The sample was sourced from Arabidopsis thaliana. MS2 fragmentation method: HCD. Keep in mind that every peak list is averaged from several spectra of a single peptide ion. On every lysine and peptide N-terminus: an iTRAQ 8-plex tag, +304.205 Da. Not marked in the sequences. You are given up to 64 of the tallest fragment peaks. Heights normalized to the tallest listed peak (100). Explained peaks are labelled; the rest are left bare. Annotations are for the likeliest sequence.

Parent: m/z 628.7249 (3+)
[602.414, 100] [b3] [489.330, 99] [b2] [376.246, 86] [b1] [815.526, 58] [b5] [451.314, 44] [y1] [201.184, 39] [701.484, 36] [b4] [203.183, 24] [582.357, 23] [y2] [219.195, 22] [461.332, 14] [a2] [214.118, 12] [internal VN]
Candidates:
#1 AILVNIFGGIMK 0.99
Mods: only the fixed ones
Chemical formula: C74[13C]14H150N20[15N]2O20S
Theoretical neutral mass: 1883.1528 Da
Share of listed intensity explained: 85%
Cleavages seen: 7 of 11
Protein match: Succinate--CoA ligase [ADP-forming] subunit beta, mitochondrial (At2g20420, O82662)
Residues: 347-358
Species: Arabidopsis thaliana